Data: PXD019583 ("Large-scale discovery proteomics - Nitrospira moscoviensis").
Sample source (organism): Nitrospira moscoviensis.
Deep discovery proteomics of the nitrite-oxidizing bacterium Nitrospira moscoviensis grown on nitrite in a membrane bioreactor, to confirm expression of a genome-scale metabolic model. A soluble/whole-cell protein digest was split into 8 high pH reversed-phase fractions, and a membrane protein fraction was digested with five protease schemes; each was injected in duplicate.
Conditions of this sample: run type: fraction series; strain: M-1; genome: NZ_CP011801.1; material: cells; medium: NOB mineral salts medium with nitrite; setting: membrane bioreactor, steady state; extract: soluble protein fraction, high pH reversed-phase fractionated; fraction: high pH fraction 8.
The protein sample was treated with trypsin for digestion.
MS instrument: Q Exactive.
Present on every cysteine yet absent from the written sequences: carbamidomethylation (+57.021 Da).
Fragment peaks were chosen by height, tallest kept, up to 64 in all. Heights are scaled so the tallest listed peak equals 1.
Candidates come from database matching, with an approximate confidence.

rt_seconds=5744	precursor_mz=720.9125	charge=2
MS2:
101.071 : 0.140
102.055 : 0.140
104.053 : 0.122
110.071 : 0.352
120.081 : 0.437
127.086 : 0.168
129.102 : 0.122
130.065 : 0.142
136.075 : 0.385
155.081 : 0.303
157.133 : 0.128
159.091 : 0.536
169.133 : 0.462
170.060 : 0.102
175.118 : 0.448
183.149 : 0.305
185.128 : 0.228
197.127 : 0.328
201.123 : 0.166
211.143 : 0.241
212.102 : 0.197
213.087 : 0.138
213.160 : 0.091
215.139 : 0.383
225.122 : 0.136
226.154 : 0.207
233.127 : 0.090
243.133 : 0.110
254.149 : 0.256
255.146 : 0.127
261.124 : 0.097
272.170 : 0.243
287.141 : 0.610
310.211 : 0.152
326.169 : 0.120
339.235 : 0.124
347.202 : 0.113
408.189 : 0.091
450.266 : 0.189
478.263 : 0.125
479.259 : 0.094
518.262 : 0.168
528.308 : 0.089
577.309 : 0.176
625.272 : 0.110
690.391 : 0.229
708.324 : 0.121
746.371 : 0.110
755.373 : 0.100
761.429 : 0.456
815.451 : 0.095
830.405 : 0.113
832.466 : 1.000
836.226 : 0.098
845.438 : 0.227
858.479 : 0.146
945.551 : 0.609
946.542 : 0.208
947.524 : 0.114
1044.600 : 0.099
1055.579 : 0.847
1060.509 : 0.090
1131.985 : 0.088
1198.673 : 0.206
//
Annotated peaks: y1 +R at 175.118, y3 +TA at 347.202, y5 +MV at 577.309, y6 +L at 690.391, y7 +A at 761.429, y8 +A at 832.466, y9 +L at 945.551, b2 +EL at 243.133, b2-H2O at 225.122, b5-H2O at 478.263, a1 at 102.055, a2 at 215.139, int GPV at 254.149, int PVL at 310.211, M immonium at 104.053
Call: ELGPVLAALMVTAR (confidence 0.99)
Modified residues: none; Formula: C64H113N17O18S; Error: -4.6 ppm; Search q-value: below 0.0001; Order not shown by the fragments: E1-L2, G3-V5, M10-V11, T12-A13